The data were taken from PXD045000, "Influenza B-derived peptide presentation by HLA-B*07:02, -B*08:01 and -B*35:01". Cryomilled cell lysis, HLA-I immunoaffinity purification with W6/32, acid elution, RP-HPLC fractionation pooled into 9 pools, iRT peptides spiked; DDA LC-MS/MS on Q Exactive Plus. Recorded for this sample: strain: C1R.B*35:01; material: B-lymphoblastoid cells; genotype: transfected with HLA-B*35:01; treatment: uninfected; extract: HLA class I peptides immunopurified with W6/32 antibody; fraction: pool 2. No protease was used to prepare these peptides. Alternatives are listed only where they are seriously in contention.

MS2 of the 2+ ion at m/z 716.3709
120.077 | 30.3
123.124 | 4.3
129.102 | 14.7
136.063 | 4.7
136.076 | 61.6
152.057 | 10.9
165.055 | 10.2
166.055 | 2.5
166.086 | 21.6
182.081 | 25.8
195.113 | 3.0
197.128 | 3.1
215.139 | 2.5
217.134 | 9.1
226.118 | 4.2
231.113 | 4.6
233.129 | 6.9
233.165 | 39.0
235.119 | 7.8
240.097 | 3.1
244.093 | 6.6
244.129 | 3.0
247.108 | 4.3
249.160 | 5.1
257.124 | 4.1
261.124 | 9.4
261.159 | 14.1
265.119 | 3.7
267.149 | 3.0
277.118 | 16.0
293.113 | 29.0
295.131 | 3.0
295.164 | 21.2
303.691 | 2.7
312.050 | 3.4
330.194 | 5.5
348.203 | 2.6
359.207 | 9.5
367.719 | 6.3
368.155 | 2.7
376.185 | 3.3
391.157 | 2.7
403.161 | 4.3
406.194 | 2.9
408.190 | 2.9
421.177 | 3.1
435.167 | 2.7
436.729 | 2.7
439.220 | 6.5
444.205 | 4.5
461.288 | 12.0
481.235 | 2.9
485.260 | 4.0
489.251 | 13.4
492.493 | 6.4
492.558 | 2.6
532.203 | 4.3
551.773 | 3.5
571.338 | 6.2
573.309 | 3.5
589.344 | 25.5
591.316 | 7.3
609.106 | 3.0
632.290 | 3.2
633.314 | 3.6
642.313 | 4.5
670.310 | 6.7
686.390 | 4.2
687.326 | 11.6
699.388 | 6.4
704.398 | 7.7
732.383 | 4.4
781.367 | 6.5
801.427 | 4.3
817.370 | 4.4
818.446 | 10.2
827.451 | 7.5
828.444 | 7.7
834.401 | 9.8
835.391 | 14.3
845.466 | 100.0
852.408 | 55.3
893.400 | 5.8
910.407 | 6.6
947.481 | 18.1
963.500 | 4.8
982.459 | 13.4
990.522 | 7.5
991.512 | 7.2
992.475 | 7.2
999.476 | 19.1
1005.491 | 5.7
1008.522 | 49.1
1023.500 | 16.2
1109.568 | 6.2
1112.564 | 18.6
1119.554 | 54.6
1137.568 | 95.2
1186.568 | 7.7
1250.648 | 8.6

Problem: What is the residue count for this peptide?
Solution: Peptide length = 11 residues.

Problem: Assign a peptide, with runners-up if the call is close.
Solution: HPLLQQQYELY
Est. probability: 0.99
Runners-up: -

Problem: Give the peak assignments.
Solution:
136.076 imm(Y)
182.081 y1
235.119 b2
257.124 internal-QQ
265.119 internal-YE-CO
293.113 internal-YE
295.164 y2
330.194 b3-H2O
348.203 b3
359.207 b6(2+)
406.194 y3-H2O
461.288 b4
571.338 b5-H2O
589.344 b5
699.388 b6-H2O
827.451 b7-H2O
828.444 b7-NH3
845.466 b7
990.522 b8-H2O
991.512 b8-NH3
1008.522 b8
1109.568 a9
1119.554 b9-H2O
1137.568 b9
1250.648 b10
Probably co-isolated: FPYIEENVKEY, 2+, precursor 715.85. Ions: b3 408.190, y3 439.220, y6 781.367, b7 893.400, b8 992.475, y8 1023.500, y9 1186.568